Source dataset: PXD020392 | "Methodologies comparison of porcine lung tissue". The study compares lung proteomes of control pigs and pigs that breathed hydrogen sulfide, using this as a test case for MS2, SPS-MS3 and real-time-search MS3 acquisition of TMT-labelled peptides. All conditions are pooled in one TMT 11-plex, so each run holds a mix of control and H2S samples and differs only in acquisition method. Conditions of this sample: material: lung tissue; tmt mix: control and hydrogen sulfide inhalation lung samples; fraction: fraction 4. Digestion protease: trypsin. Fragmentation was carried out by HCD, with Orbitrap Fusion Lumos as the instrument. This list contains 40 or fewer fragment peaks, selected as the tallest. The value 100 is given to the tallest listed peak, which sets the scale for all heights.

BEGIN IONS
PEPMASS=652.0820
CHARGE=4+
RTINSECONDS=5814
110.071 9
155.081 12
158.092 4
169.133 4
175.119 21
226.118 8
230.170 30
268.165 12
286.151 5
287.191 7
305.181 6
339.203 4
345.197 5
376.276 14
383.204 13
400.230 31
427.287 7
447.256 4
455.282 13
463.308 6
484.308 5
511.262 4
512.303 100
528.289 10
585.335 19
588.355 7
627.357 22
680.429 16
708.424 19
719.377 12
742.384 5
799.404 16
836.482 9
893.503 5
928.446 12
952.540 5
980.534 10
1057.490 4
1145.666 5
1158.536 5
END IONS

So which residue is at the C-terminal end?
R, that is, arginine.

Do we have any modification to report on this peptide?
Yes. Modification(s): a TMT 6/10/11-plex tag on the N-terminus.

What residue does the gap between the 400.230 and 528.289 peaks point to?
Between the peaks lies a gap of 128.059, matching glutamine (Q), for which the residue mass is 128.059.

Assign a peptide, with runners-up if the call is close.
{"(+229.16)-GPAGPVQGSPGLAETEEGDVQPQR": "very strong, 99%"}

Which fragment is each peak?
int(GP) 155.08 | y1-NH3+ 158.09 | y1+ 175.12 | int(QP) 226.12 | intact tag 230.17 | int(PGL) 268.17 | y2-NH3+ 286.15 | b1+ 287.19 | int(PGLA) 339.20 | y3-NH3+ 383.20 | y3+ 400.23 | a3+ 427.29 | b3+ 455.28 | a4+ 484.31 | y4-NH3+ 511.26 | b4+ 512.30 | y4+ 528.29 | y5+ 627.36 | a6+ 680.43 | b6+ 708.42 | y6+ 742.38 | y7+ 799.40 | b7+ 836.48 | b8+ 893.50 | y8+ 928.45 | a9+ 952.54 | b9+ 980.53 | y9+ 1057.49 | y10+ 1158.54

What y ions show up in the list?
y1, y3, y4, y5, y6, y7, y8, y9 and y10.

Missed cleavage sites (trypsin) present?
The peptide contains none.

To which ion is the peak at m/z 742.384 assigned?
The ion at m/z 742.384 is y6+, corresponding to the last 6 residues (DVQPQR), charge 1+.

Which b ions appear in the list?
b1, b3, b4, b6, b7, b8 and b9.